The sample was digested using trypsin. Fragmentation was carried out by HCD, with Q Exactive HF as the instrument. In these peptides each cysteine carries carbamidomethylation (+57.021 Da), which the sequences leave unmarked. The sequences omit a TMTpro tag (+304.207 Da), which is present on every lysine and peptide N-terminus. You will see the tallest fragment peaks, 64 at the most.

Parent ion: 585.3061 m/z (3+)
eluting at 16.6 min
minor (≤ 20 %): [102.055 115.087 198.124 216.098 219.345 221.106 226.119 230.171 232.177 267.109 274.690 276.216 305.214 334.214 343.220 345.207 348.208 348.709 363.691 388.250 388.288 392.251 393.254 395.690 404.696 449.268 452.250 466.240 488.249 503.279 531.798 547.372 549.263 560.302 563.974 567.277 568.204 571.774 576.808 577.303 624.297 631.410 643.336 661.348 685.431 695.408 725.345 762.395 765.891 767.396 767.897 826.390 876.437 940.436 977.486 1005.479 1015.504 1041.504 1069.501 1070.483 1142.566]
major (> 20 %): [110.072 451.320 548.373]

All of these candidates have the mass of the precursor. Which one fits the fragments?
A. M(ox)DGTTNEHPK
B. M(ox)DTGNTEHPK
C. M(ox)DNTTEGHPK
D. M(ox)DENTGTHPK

A fits best.

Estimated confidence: secure
Labelled peaks:
* 102.055 = imm(E)
* 110.072 = imm(H)
* 216.098 = internal TN
* 267.109 = internal EH
* 274.690 = y2 2+
* 305.214 = cleaved tag
* 343.220 = y3 2+
* 451.320 = y1
* 452.250 = b1
* 503.279 = b2-CH4SO
* 548.373 = y2
* 549.263 = b2-H2O
* 560.302 = b3-CH4SO
* 563.974 = parent-CH4SO 3+
* 567.277 = b2
* 624.297 = b3
* 661.348 = b4-CH4SO
* 685.431 = y3
* 725.345 = b4
* 762.395 = b5-CH4SO
* 826.390 = b5
* 876.437 = b6-CH4SO
* 940.436 = b6
* 1005.479 = b7-CH4SO